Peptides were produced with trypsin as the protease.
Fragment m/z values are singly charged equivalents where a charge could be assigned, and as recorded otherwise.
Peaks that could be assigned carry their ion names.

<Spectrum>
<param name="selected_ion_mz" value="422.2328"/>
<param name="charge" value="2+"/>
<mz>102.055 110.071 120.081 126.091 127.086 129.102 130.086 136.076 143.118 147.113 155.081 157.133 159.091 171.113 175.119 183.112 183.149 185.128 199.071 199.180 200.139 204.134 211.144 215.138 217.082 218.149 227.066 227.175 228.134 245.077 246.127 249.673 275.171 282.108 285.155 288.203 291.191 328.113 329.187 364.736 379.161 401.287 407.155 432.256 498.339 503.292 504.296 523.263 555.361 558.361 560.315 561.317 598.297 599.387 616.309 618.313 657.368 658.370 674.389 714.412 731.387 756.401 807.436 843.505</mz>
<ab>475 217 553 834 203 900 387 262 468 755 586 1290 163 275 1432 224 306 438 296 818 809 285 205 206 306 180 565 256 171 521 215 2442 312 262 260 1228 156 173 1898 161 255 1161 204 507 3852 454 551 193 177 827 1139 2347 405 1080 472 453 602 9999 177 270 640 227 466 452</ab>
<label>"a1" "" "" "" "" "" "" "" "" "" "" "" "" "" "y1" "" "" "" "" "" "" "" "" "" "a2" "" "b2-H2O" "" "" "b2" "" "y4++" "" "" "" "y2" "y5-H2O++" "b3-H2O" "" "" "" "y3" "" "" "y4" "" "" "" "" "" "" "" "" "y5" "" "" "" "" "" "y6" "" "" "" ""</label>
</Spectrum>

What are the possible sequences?
EDTPLLR
Certainty: firm, 98%
Competing matches: none in contention